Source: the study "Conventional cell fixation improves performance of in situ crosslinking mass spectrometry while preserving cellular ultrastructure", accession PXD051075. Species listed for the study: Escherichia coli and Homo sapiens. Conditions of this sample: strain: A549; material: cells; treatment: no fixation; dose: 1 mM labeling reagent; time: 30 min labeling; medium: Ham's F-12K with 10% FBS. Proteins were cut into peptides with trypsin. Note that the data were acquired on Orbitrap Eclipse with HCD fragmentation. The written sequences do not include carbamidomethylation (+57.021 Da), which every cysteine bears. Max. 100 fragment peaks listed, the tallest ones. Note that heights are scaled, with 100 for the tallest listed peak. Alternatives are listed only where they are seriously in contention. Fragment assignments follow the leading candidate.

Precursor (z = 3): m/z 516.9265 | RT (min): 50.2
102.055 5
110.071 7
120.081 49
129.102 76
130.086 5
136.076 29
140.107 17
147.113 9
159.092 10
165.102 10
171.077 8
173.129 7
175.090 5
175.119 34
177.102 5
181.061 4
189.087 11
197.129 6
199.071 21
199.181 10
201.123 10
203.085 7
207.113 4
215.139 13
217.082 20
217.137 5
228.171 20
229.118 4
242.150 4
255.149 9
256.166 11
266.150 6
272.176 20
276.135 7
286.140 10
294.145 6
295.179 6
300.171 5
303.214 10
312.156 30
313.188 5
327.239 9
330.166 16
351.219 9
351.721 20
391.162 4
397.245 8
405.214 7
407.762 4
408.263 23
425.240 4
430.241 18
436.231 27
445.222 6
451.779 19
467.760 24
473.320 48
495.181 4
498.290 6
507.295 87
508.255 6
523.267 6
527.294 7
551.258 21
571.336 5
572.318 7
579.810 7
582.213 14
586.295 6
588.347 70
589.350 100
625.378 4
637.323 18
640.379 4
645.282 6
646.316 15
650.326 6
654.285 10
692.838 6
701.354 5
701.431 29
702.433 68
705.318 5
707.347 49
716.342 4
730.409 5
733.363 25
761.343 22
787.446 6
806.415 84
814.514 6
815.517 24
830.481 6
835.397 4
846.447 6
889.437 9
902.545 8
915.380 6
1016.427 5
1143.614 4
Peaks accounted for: y(1) +R 175.119, y(4) +PSA 430.241, y(6) +SE 646.316, y(7) +N(+0.98) 761.343, y(8) +K 889.437, y(8)++ 445.222, y(10)++ +GV 523.267, y(11)++ +L 579.810, y(12)++ +D 637.323, y(13)++ +Q 701.354, b(2) +FQ 276.135, b(3) +D 391.162, y(4)-NH3++ 207.113, y(13)-NH3++ 692.838, imm E 102.055, imm F 120.081
Top hit: FQDLGVKN(+0.98)SEPSAR
Certainty: highly likely, 90%
Modifications: deamidation on N8
Molecular formula: C66H105N19O24
Monoisotopic mass: 1547.7580 Da
Error: -0.2 ppm
Bond coverage: 9 of 13
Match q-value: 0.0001
Observed mass: 1547.758 Da
Order not shown by the fragments: G5-V6, S9-E10, P11-A13